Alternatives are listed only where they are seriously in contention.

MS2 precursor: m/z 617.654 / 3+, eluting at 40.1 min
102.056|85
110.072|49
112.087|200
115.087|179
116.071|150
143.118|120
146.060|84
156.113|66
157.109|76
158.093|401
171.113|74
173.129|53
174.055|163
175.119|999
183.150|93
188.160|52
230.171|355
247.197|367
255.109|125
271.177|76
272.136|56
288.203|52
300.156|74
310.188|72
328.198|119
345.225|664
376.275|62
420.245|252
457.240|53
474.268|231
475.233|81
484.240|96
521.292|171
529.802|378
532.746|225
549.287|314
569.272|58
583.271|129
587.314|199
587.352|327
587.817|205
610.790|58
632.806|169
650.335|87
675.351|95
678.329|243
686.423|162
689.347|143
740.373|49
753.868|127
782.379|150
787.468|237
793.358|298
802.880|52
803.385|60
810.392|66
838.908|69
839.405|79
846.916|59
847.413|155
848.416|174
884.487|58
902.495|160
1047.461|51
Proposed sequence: [TMT6plex]-W[Trp->Kynurenin]EEDRDTVIEGLR (0.90)
PTMs: a TMT 6/10/11-plex tag on the N-terminus and oxidation to kynurenine on W1
Calculated monoisotopic mass: 1849.9373 Da
Cleavages seen: 12 of 12
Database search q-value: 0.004
From protein: 1-acyl-sn-glycerol-3-phosphate acyltransferase gamma (Agpat3, Q9D517)
Protein positions: 148-160
Protein's organism: Mus musculus
Order not shown by the fragments: none
Ion assignments: 102.06 is immonium E, 112.09 is immonium R-NH3, 143.12 is internal-GL-CO, 157.11 is y1-H2O, 158.09 is y1-NH3, 171.11 is internal-GL, 175.12 is y1, 230.17 is cleaved tag, 271.18 is y2-NH3, 272.14 is internal-DR, 288.20 is y2, 300.16 is internal-IEG, 328.20 is y3-NH3, 345.23 is y3, 420.25 is b1, 457.24 is y4-NH3, 474.27 is y4, 475.23 is b5++, 521.29 is a2, 529.80 is y9++, 532.75 is b6++, 549.29 is b2, 583.27 is b7++, 587.31 is y10++, 587.35 is y5, 587.82 is y10++ isotope, 632.81 is b8++, 650.34 is a3, 678.33 is b3, 686.42 is y6, 689.35 is b9++, 753.87 is b10++, 782.38 is b11++, 787.47 is y7, 793.36 is b4, 884.49 is y8-H2O, 902.50 is y8, 1047.46 is b6-NH3

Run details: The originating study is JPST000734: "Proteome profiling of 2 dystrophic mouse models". Species: Mus musculus. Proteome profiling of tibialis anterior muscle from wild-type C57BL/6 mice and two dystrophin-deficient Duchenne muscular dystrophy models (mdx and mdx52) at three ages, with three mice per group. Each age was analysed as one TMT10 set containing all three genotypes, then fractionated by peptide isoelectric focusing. Protease for the digest: trypsin. MS/MS on Q Exactive, fragmentation by HCD.